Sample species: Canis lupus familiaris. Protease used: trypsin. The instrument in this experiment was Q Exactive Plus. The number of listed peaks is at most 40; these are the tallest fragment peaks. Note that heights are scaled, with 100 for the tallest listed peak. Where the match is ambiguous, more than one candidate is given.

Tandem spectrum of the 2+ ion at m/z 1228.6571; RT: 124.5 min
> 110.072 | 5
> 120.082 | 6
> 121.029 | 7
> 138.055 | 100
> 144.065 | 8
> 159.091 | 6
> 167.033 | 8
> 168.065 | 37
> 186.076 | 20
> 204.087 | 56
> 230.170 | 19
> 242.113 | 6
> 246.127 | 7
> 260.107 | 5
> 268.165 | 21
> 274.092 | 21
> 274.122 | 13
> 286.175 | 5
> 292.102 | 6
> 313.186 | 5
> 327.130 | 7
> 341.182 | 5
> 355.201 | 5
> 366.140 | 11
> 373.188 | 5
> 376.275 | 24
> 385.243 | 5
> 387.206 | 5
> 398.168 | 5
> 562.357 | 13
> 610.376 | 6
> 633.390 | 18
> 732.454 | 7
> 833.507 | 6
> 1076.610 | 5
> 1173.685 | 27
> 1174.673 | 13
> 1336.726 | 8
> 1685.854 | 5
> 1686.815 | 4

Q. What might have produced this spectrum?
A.
1) ATLVC(cam)LISDFYPSGVTVAWK(tmt) | 0.99

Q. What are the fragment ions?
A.
120.08,immonium F
159.09,immonium W
230.17,cleaved tag
242.11,internal PSG
268.17,b3-H2O
286.18,b3
341.18,internal PSGV
373.19,internal LVC(cam)
376.28,y1
385.24,b4
387.21,internal C(cam)LI
562.36,y2
633.39,y3
732.45,y4
833.51,y5
1076.61,y8
1173.69,y9
1336.73,y10
1685.85,y13